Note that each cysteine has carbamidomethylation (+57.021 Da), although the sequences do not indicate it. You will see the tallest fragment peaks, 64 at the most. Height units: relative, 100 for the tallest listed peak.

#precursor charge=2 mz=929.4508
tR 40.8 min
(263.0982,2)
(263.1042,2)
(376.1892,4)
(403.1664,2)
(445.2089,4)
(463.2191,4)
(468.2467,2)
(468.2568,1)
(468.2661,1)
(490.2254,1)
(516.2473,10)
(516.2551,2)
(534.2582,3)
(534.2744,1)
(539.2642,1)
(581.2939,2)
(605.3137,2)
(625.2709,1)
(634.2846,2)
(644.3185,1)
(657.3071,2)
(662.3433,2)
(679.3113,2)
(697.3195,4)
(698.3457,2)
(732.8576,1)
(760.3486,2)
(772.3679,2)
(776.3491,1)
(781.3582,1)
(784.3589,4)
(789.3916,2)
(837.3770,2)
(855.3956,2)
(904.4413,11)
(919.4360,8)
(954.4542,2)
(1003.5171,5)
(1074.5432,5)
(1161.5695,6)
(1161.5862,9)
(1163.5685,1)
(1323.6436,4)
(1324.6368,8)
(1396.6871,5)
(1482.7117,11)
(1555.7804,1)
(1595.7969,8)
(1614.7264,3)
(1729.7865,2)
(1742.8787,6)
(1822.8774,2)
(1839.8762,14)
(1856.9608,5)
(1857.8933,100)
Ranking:
- DFLSAYSAVNQGHSHPK, probability 99%
Modifications: none; Formula: C82H120N24O26; Share of listed intensity explained: 75%; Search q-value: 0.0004; Organism: Chryseobacterium nematophagum; Observed mass: 1856.887 Da; Cleavage: one end was not made by the enzyme
Fragment ions:
(263.0982,2) <?>
(263.1042,2) <b2>
(376.1892,4) <b3>
(403.1664,2) <?>
(445.2089,4) <b4-18>
(463.2191,4) <b4>
(468.2467,2) <?>
(468.2568,1) <y4>
(468.2661,1) <?>
(490.2254,1) <?>
(516.2473,10) <b5-18>
(516.2551,2) <?>
(534.2582,3) <b5>
(534.2744,1) <?>
(539.2642,1) <?>
(581.2939,2) <y11^2>
(605.3137,2) <y5>
(625.2709,1) <?>
(634.2846,2) <?>
(644.3185,1) <y6-18>
(657.3071,2) <?>
(662.3433,2) <y6>
(679.3113,2) <b6-18>
(697.3195,4) <b6>
(698.3457,2) <y13^2>
(732.8576,1) <y14-18^2>
(760.3486,2) <?>
(772.3679,2) <?>
(776.3491,1) <?>
(781.3582,1) <?>
(784.3589,4) <b7>
(789.3916,2) <y15-18^2>
(837.3770,2) <b8-18>
(855.3956,2) <b8>
(904.4413,11) <y8>
(919.4360,8) <?>
(954.4542,2) <b9>
(1003.5171,5) <y9>
(1074.5432,5) <y10>
(1161.5695,6) <y11>
(1161.5862,9) <?>
(1163.5685,1) <?>
(1323.6436,4) <?>
(1324.6368,8) <y12>
(1396.6871,5) <?>
(1482.7117,11) <y14>
(1555.7804,1) <?>
(1595.7969,8) <y15>
(1614.7264,3) <b15>
(1729.7865,2) <?>
(1742.8787,6) <y16>
(1822.8774,2) <?>
(1839.8762,14) <?>
(1856.9608,5) <?>
(1857.8933,100) <precursor>

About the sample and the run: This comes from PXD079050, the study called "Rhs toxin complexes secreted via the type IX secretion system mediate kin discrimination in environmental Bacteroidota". Sample organism: Chryseobacterium nematophagum. The sample: material: culture supernatant (secreted proteins); time: overnight culture; extract: TCA precipitation. Protein cleavage by trypsin. Acquisition was done on timsTOF HT.